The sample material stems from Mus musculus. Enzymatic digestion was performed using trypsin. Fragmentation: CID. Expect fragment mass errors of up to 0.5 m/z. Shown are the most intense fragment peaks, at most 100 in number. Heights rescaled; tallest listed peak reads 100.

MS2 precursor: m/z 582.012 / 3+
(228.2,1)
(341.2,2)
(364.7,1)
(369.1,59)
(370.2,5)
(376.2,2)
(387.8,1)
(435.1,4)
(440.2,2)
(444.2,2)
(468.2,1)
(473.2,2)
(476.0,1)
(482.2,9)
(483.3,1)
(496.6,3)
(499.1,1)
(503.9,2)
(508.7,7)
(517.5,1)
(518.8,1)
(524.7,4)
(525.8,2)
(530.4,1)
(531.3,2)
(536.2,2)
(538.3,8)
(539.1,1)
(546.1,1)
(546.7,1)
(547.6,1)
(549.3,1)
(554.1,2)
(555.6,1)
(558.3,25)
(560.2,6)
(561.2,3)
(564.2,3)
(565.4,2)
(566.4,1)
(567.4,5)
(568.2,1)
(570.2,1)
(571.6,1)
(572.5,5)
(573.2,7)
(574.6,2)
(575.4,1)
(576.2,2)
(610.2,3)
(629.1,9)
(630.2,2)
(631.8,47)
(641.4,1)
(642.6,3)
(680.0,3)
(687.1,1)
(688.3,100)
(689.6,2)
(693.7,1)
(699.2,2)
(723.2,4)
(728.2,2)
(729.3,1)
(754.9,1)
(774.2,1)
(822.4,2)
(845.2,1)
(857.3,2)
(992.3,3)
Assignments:
m/z 369.1: y3 +PPR
m/z 482.2: y4 +L
m/z 629.1: y5 +F
m/z 857.3: y7 +EV
m/z 508.7: b8++
m/z 558.3: b9++ +V
m/z 631.8: b10++ +F
m/z 688.3: b11++ +L
m/z 370.2: y3 isotope
m/z 483.3: y4 isotope
m/z 630.2: y5 isotope
Potential peptides:
#1 [+229.1629]-TTGIATIEVFLPPR (99%)
PTMs: a TMT 6/10/11-plex tag on the N-terminus; Elemental formula: C78[13C]4H135N18[15N]O22; Intensity explained: 67%; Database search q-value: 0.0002; Protein match: NEDD8 ultimate buster 1 (Nub1, P54729); Organism: Mus musculus; Neutral mass: 1743.014 Da